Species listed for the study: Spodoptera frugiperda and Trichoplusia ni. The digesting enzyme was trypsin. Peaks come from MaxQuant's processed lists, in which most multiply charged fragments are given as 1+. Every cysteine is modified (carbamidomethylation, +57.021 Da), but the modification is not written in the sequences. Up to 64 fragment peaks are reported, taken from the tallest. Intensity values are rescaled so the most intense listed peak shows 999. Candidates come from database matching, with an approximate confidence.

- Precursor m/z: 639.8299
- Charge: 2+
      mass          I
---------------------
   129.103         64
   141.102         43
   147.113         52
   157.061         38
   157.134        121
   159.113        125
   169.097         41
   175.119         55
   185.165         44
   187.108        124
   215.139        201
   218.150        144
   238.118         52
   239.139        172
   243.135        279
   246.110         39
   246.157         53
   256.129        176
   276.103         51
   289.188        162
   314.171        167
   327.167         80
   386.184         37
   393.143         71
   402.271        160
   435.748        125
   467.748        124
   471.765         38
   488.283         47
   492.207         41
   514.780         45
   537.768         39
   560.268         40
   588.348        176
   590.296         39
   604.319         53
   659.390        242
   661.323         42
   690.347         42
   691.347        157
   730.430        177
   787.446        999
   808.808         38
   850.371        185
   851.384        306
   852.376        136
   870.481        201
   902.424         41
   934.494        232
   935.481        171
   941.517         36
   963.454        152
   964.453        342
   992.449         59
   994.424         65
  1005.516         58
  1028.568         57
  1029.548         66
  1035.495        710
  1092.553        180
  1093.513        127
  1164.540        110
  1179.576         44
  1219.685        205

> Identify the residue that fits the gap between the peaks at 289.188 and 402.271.
The gap equals 113.083 and corresponds to leucine or isoleucine (L/I), which has a residue mass of 113.084.

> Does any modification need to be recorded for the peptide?
Yes. What should be reported: oxidation on M5.

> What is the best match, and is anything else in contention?
VSSAM[+15.9949]GAAWLAAK
Conf.: almost certain

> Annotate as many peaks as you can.
129.103 is y1-H2O, 147.113 is y1, 159.113 is a2, 169.097 is b2-H2O, 187.108 is b2, 218.150 is y2, 246.110 is internal SSA, 256.129 is b3-H2O, 276.103 is internal AM[+15.9949]G, 289.188 is y3, 327.167 is b4-H2O, 386.184 is internal GAAW, 393.143 is internal SSAM[+15.9949], 402.271 is y4, 435.748 is y9-CH4SO++, 467.748 is y9++, 492.207 is b5, 537.768 is y11-H2O++, 588.348 is y5, 590.296 is y12++, 659.390 is y6, 730.430 is y7, 787.446 is y8, 870.481 is y9-CH4SO, 934.494 is y9, 941.517 is y10-CH4SO, 1005.516 is y10, 1092.553 is y11, 1179.576 is y12

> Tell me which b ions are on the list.
b2 and b5.

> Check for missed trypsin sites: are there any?
None present.